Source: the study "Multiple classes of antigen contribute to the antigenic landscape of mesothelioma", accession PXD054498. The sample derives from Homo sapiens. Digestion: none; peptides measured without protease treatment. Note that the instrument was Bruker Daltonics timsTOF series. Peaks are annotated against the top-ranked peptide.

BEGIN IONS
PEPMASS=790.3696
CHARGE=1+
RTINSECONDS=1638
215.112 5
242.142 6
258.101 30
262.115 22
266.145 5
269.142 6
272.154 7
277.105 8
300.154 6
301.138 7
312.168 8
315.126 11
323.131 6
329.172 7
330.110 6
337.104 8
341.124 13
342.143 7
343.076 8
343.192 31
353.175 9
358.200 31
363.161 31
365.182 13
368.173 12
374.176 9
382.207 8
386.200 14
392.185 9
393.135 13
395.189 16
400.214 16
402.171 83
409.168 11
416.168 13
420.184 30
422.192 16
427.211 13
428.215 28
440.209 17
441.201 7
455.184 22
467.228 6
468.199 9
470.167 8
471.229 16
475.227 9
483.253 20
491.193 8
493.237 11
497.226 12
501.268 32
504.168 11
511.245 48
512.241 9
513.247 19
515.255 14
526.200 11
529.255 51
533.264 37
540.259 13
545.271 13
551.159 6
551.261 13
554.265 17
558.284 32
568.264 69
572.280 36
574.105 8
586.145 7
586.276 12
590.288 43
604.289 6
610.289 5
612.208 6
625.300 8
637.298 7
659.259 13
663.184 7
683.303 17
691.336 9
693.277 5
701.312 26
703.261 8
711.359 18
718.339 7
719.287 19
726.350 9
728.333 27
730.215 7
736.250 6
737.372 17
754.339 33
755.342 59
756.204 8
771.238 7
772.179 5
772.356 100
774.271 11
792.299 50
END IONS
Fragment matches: [(258.10, "b3"), (262.12, "y2"), (272.15, "internal IGT"), (300.15, "internal EGI"), (329.17, "internal GIGT"), (353.18, "b4-H2O"), (363.16, "y3"), (400.21, "a5"), (402.17, "y4-H2O"), (420.18, "y4"), (428.22, "b5"), (501.27, "a6"), (511.25, "b6-H2O"), (512.24, "b6-H2O+i"), (515.26, "y5-H2O"), (529.26, "b6"), (533.26, "y5"), (558.28, "a7"), (568.26, "b7-H2O"), (572.28, "y6-H2O"), (586.28, "b7"), (590.29, "y6"), (701.31, "y7-H2O"), (772.36, "p-H2O")]
Candidate: AEGIGTGW - 99%
Monoisotopic mass: 789.3657 Da; Bond coverage: 6 of 7; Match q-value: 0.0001; Observed mass: 789.362 Da; Order not shown by the fragments: A1-E2